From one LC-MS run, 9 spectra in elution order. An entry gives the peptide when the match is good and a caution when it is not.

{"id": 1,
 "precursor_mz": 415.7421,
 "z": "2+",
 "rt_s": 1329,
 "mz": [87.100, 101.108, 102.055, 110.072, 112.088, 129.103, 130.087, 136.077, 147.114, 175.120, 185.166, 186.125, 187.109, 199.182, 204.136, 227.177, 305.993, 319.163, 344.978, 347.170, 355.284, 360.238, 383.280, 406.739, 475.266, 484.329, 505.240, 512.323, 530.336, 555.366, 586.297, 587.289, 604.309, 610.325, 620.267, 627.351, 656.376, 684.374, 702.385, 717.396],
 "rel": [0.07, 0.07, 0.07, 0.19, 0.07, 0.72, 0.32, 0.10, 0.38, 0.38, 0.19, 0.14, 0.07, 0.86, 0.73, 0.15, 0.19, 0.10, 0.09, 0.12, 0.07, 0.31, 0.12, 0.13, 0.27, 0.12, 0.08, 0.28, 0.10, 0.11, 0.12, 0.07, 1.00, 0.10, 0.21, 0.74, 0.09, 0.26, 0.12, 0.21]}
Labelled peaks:
101.108	imm(K)
102.055	imm(E)
112.088	imm(R-NH3)
129.103	y1-H2O
130.087	y1-NH3
147.114	y1
186.125	y2-H2O
187.109	y2-NH3
204.136	y2
319.163	y3
355.284	a3
383.280	b3
406.739	precursor-H2O²⁺
484.329	a4
512.323	b4
610.325	b5-NH3
627.351	b5
656.376	a6
684.374	b6
Candidates, best first:
- RLIEDGK (prob. 0.95)

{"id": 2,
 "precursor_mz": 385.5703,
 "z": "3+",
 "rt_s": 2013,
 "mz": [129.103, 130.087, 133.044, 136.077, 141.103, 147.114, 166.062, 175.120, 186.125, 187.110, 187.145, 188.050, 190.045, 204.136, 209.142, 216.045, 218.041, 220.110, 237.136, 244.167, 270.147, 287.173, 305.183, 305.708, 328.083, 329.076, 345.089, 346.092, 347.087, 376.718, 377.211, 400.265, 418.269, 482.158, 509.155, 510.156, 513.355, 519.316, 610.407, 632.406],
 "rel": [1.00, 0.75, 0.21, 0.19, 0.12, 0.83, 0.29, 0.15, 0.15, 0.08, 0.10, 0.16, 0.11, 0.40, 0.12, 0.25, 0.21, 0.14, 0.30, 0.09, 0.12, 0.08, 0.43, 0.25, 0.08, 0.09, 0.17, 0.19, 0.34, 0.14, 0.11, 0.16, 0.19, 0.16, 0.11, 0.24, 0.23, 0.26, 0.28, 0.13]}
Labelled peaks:
129.103	y1-H2O
130.087	y1-NH3
147.114	y1
186.125	y2-H2O
187.110	y2-NH3
204.136	y2
209.142	a2
237.136	b2
287.173	y3-H2O
305.183	y3
418.269	y4
519.316	y5
632.406	y6
Candidates, best first:
- VHTK[Carbamidomethyl]LTLTGK (prob. 0.75)

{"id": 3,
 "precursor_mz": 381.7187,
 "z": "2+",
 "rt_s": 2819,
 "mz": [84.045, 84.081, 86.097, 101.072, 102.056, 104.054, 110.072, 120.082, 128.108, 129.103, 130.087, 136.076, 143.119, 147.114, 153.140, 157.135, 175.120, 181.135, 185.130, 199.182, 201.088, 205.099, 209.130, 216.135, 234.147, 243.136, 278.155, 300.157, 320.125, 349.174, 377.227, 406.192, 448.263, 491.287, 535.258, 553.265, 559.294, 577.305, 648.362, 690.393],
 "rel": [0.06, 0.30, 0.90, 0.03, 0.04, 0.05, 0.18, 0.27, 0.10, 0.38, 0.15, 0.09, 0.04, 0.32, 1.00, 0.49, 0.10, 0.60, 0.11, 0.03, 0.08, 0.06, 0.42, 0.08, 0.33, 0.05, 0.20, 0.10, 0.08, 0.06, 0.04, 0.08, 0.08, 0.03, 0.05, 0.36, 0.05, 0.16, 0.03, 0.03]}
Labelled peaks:
84.045	imm(E-H2O)
84.081	imm(K-NH3)
86.097	imm(L/I)
102.056	imm(E)
104.054	imm(M)
129.103	y1-H2O
130.087	y1-NH3
147.114	y1
157.135	a2
185.130	b2
278.155	y2
300.157	internal EAV
377.227	y3
448.263	y4
559.294	y5-H2O
577.305	y5
690.393	y6
Candidates, best first:
- ALEAVMK as its M+1 isotope (prob. 0.99)

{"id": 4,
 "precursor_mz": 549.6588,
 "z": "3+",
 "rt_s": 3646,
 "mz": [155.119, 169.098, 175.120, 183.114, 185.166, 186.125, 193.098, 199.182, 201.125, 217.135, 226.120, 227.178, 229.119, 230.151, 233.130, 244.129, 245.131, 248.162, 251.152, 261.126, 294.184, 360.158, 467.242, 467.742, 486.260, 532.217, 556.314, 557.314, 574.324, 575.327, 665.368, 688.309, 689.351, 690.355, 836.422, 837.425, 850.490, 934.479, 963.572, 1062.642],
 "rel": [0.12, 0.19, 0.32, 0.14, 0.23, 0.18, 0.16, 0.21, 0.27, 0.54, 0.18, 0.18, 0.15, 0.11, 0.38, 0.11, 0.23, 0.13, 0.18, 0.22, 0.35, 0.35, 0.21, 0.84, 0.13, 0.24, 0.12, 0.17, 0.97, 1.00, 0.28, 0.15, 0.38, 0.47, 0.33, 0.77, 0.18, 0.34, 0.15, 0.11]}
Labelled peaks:
201.125	a2
229.119	b2
294.184	y2
486.260	b4
665.368	y6
850.490	y7
963.572	y8
1062.642	y9
Candidates, best first:
- LDKEVVIK[Carbamidomethyl]SNAVFK (prob. 0.40)

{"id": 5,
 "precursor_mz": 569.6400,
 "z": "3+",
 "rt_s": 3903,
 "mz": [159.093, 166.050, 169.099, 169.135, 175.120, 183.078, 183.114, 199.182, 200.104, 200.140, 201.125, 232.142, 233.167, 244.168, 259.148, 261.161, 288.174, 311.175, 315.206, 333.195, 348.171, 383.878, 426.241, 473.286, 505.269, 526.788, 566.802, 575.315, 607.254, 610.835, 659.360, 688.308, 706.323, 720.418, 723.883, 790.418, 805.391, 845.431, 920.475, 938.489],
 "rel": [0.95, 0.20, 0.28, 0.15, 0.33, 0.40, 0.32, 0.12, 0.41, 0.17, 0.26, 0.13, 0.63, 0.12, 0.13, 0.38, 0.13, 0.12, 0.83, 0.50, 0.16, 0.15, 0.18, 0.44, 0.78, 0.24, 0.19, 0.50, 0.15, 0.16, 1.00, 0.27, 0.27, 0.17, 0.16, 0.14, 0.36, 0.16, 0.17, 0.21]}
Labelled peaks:
175.120	y1
232.142	y2
233.167	a2
261.161	b2
473.286	y5
526.788	y10²⁺
566.802	y11-NH3²⁺
575.315	y11²⁺
610.835	y12²⁺
659.360	y13²⁺
723.883	y14²⁺
938.489	y9-NH3
Candidates, best first:
- IFEPAPPNRPN[Deamidated]GAIGR (prob. 0.90)
- IFEPAPPN[Deamidated]RPNGAIGR (prob. 0.05)
The doubt is over which residue is modified.

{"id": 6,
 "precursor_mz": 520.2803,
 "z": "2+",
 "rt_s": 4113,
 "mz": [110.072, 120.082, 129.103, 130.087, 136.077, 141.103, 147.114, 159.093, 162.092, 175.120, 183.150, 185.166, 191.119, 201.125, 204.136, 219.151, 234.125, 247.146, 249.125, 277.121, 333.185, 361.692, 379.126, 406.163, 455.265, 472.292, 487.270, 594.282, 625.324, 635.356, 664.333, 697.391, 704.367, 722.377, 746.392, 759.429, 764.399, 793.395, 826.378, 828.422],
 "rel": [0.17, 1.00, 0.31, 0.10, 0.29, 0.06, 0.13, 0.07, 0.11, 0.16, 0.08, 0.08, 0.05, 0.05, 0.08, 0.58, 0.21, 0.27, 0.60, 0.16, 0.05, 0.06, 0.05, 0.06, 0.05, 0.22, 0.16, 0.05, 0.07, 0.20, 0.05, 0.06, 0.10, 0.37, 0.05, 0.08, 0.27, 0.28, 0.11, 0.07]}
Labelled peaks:
120.082	imm(F)
129.103	y1-H2O
130.087	y1-NH3
136.077	imm(Y)
147.114	y1
204.136	y2
219.151	a2
247.146	b2
249.125	internal P[Oxidation]Y-CO
277.121	internal P[Oxidation]Y
361.692	y6²⁺
704.367	y6-H2O
722.377	y6
Candidates, best first:
- VFAP[Oxidation]YLEGK (prob. 0.40)

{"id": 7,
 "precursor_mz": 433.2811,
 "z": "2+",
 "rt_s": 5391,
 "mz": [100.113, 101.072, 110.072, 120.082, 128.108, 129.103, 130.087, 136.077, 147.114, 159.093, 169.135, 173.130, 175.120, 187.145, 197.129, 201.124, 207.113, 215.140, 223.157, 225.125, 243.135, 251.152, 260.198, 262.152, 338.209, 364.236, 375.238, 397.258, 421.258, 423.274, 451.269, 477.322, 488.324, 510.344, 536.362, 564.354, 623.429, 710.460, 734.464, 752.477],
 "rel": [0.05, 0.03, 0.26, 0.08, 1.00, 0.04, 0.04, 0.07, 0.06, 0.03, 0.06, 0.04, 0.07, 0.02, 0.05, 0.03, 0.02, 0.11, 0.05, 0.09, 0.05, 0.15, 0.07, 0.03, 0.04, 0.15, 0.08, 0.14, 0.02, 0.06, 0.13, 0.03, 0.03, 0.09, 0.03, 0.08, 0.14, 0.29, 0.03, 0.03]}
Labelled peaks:
110.072	imm(H)
128.108	a1
129.103	y1-H2O
130.087	y1-NH3
147.114	y1
173.130	internal SL-CO
201.124	internal SL
215.140	a2
223.157	internal LH-CO
225.125	b2-H2O
243.135	b2
251.152	internal LH
260.198	y2
338.209	b3-H2O
364.236	internal LLH
397.258	y3
451.269	internal SLLH
477.322	internal LLHL
510.344	y4
623.429	y5
710.460	y6
Candidates, best first:
- [Acetyl]-ISLLHLK (prob. 0.85)

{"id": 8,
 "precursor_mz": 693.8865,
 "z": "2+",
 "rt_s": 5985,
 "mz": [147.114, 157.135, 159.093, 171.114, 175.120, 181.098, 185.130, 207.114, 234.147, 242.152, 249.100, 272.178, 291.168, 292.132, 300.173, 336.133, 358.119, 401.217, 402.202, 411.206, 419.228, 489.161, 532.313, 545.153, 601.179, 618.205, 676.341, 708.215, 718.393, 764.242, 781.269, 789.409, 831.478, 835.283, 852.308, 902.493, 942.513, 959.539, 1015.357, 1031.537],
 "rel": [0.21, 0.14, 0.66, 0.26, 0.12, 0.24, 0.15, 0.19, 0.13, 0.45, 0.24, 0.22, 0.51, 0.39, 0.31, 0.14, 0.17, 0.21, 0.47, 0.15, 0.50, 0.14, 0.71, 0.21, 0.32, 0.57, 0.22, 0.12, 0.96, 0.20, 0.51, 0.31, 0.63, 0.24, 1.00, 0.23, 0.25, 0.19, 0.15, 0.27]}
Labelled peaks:
171.114	b2
175.120	y1
242.152	b3
789.409	y6
902.493	y7
1031.537	y8
Candidates, best first:
- AVALEILMQNQR as its M+1 isotope (prob. 0.90)

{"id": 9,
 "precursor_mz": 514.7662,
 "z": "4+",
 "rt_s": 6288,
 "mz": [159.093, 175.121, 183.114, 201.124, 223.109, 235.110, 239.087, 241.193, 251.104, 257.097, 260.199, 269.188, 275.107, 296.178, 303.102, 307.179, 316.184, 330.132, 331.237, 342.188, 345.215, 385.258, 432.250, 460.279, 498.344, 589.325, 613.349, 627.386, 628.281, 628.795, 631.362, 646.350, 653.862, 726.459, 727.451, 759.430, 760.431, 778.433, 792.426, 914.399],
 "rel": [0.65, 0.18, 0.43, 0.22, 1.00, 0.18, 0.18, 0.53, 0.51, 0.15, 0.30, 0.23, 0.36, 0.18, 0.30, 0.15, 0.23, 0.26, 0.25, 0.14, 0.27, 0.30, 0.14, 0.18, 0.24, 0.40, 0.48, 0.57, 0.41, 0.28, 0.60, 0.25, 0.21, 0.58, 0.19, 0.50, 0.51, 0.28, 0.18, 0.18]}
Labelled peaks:
159.093	imm(W)
260.199	y2
331.237	y3
342.188	b2
460.279	y4
589.325	y5
628.281	b9²⁺
653.862	y11²⁺
Candidates, best first:
- [Acetyl]-LWC[Carbamidomethyl]TFHRPDLVEEAIK (prob. 0.35)

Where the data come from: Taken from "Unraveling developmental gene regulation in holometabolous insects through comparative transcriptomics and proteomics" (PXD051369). The sample was obtained from Bombyx mori. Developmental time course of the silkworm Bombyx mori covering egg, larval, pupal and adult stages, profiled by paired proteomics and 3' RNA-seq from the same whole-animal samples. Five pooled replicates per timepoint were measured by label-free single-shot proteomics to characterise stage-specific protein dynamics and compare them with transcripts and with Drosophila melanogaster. Sample conditions: material: whole animal; time: egg, freshly laid (white); stage: egg. Digest: trypsin. Fragmentation was carried out by HCD, with Orbitrap Exploris 480 as the instrument.